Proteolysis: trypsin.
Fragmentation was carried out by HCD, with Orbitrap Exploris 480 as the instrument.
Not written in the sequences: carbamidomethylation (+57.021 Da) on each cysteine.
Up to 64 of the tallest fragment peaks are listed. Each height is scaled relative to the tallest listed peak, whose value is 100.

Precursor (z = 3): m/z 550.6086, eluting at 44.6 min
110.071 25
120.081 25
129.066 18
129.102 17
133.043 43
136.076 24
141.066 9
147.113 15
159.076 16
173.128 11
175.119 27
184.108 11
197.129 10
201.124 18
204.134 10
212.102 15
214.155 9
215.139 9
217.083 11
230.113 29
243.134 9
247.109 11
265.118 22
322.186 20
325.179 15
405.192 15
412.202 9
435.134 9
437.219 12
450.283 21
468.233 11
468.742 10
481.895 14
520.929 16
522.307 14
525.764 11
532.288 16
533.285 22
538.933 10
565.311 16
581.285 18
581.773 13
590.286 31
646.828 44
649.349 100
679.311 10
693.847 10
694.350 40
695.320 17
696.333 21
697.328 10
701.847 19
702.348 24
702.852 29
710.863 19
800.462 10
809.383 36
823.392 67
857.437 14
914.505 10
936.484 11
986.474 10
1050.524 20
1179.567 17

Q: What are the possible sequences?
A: QTQLEQLQEETFR - firm, 98%

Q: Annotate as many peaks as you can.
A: y(10) 2+ = 646.83, y(6) = 809.38, y(9) 2+ = 590.29, y(11)-NH3 2+ M+1 = 702.85, b(2) = 230.11, y(1) = 175.12, imm. F = 120.08, y(11)-NH3 2+ = 702.35, y(8) = 1050.52, y(2) = 322.19, y(11) 2+ = 710.86, y(11)-H2O 2+ = 701.85, y(9)-H2O 2+ = 581.29, y(9) = 1179.57, b(2)-H2O = 212.10, y(6) 2+ = 405.19, y(9)-NH3 2+ = 581.77, y(8) 2+ = 525.76

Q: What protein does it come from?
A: Protein Hook homolog 3 (Hook3, Q8BUK6), residues 248 to 260.

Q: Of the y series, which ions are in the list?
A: y1, y2, y6, y8, y9, y10 and y11.